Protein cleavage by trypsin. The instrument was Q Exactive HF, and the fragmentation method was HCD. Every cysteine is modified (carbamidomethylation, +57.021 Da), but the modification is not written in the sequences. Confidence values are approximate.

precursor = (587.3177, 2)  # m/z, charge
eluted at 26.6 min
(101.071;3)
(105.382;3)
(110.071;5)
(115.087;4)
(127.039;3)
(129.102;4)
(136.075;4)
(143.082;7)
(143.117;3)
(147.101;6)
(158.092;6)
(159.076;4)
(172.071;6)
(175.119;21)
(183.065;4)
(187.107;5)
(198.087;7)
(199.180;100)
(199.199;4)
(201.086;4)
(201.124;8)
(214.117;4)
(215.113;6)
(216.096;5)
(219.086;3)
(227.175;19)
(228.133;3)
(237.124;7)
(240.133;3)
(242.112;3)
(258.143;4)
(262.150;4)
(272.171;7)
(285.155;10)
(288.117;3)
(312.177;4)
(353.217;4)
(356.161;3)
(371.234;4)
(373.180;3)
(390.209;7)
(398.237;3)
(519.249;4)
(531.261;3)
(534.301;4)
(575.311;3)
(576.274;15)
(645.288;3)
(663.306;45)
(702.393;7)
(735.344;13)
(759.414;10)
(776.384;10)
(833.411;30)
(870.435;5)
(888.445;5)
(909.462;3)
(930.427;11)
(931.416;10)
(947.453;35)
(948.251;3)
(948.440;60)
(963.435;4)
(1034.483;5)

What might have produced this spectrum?
1. LINGLSGENTR [99%]

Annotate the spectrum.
{"175.119": "y1", "390.209": "y3", "519.249": "y4", "576.274": "y5", "663.306": "y6", "776.384": "y7", "833.411": "y8", "947.453": "y9", "227.175": "b2", "398.237": "b4", "158.092": "y1-NH3", "373.180": "y3-NH3", "930.427": "y9-NH3", "199.180": "a2", "172.071": "int NG", "198.087": "int NT-H2O", "201.124": "int LS", "216.096": "int NT", "228.133": "int IN", "240.133": "int GLS-H2O", "258.143": "int GLS", "285.155": "int ING"}

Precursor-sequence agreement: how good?
A theoretical m/z of 587.3148 puts the error at +5.0 ppm.

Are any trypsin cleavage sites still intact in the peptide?
There are none.

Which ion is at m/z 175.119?
m/z 175.119: y1, the last residue (R), charge 1+.

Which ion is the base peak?
m/z 199.180 is a2: the first 2 residues (LI), charge 1+, minus CO.